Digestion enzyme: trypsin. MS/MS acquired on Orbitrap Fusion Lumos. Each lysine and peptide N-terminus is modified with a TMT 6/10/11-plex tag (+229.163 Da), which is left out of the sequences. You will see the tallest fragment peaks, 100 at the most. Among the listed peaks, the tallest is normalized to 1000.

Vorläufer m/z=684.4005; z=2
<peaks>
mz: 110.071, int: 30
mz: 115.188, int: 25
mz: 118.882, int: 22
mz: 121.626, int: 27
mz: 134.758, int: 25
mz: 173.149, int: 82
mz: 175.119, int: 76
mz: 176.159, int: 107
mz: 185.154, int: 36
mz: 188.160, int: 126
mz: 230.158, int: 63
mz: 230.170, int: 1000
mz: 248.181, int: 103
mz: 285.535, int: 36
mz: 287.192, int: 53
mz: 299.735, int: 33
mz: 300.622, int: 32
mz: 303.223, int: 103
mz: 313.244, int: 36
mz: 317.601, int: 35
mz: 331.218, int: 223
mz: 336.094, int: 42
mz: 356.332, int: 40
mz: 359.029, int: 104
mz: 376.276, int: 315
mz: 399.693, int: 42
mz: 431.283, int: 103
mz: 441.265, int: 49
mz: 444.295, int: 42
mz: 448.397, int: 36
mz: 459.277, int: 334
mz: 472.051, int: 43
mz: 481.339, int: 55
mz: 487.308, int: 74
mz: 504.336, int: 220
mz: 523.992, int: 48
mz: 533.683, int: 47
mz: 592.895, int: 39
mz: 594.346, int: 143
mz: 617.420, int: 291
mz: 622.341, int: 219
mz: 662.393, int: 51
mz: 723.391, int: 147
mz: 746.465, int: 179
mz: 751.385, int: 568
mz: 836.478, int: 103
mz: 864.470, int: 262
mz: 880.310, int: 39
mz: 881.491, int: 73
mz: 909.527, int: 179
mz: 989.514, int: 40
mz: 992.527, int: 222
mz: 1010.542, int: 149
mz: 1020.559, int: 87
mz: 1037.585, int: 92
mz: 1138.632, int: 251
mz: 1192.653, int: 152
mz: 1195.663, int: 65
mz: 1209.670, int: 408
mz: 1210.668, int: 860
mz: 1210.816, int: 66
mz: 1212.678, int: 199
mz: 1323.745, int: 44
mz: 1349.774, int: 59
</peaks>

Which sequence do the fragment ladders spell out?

The uncharged mass of the precursor at m/z 684.4005 (2+) is 1366.786 Da.

Starting from water plus a proton (19.018), the y series reads from the C-terminus:
y1 376.276: +357.258 = K(+229.16)
y2 504.336: +128.060 = Q
y3 617.420: +113.084 = L/I
y4 746.465: +129.045 = E
y5 909.527: +163.062 = Y
y6 1037.585: +128.058 = Q
Last y ion to MH+: 330.21 = T with the terminal +229.16

b series read N-terminus first; origin at a proton (1.007):
b1 331.218: +330.211 = T with the terminal +229.16
b2 459.277: +128.059 = Q
b3 622.341: +163.064 = Y
b4 751.385: +129.044 = E
b5 864.470: +113.085 = L/I
b6 992.527: +128.057 = Q
Step from the final b ion to the whole peptide (MH+ - H2O): 357.26 = K(+229.16)

The matching peptide is TQYELQK; 1366.786 Da is its calculated mass. The masses do not tell L from I, so that choice is not read from the ladders.

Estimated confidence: near certain
Labelled peaks:
ion	m/z
y1	376.276
y2	504.336
y3	617.420
y4	746.465
y5	909.527
y6	1037.585
b1	331.218
b2	459.277
b3	622.341
b4	751.385
b5	864.470
b6	992.527
y2-NH3	487.308
y6-NH3	1020.559
b2-H2O	441.265
a1	303.223
a2	431.283
a3	594.346
a4	723.391
a5	836.478
whole tag	230.170